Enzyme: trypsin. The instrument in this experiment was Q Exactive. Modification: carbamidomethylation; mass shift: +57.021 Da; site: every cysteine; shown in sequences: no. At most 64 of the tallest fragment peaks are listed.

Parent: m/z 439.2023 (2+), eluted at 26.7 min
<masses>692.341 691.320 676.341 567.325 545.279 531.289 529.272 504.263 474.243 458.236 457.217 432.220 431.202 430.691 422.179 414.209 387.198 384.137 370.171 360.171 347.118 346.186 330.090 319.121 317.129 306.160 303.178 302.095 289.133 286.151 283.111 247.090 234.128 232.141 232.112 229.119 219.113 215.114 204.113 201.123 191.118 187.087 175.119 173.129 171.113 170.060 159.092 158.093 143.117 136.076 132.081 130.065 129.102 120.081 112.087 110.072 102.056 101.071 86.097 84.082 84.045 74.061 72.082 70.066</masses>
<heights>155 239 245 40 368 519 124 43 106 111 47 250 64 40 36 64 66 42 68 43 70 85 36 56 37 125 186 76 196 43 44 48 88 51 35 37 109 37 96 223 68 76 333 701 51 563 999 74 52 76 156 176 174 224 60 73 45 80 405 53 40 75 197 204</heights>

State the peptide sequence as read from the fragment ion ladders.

The 2+ precursor ion, m/z 439.2023, has neutral mass 876.390 Da.

y series, read from the C-terminus, beginning at water plus a proton (19.018):
y1 175.119: +156.101 = R
y2 232.141: +57.022 = G
y3 303.178: +71.037 = A
y4 432.220: +129.042 = E
y5 531.289: +99.069 = V
y6 691.320: +160.031 = C(+57.02)
Delta (MH+ - last y): 186.08 = W

The matched sequence, WCVEAGR, has a theoretical mass of 876.391 Da.

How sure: high, 99%
Peak identities: 175.119 = y1 | 232.141 = y2 | 303.178 = y3 | 432.220 = y4 | 531.289 = y5 | 691.320 = y6 | 347.118 = b2 | 158.093 = y1-NH3 | 215.114 = y2-NH3 | 286.151 = y3-NH3 | 414.209 = y4-H2O | 319.121 = a2 | 430.691 = precursor-NH3²⁺ | 72.082 = imm(V) | 84.045 = imm(E-H2O) | 102.056 = imm(E) | 112.087 = imm(R-NH3) | 159.092 = imm(W)
Likely co-fragmented peptide: TVFAAPDR (2+), giving 201.123 = b2 | 387.198 = y3 | 458.236 = y4 | 529.272 = y5 | 676.341 = y6